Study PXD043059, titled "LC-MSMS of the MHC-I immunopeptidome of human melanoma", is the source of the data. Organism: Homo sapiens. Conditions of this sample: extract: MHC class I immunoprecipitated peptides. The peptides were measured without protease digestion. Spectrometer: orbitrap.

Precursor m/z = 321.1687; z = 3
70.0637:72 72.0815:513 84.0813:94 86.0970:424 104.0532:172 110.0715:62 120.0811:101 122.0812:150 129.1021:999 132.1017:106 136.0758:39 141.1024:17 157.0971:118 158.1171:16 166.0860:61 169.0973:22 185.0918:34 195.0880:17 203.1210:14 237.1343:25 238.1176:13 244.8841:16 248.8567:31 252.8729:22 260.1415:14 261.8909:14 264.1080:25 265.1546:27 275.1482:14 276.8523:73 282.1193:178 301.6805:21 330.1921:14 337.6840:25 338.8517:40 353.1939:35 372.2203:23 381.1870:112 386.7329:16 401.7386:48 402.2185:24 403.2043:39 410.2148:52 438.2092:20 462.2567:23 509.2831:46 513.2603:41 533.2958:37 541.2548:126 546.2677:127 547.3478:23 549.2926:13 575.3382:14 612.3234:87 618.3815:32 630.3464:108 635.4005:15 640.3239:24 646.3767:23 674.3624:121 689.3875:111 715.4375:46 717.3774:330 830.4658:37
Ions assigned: 166.0860 [y1 +F] | 265.1546 [y2 +V] | 546.2677 [y5 +SGH] | 674.3624 [y6 +K] | 337.6840 [y6 2+] | 403.2043 [y7 2+ +M] | 157.0971 [b2 +GV] | 129.1021 [a2] | 260.1415 [a3] | 195.0880 [internal GH] | 237.1343 [internal HV] | 264.1080 [internal SGH-H2O] | 282.1193 [internal SGH] | 381.1870 [internal SGHV] | 410.2148 [internal KSGH] | 72.0815 [immonium V] | 84.0813 [immonium K-NH3] | 104.0532 [immonium M] | 110.0715 [immonium H] | 120.0811 [immonium F]
Candidate peptides:
1) GVMKSGHVF	confident
Error: -0.9 ppm; Share of listed intensity explained: 54%; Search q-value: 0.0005; Protein: Methionine aminopeptidase 1 (METAP1, P53582); Protein positions: 316-324; Protein's organism: Homo sapiens; Observed mass: 960.484 Da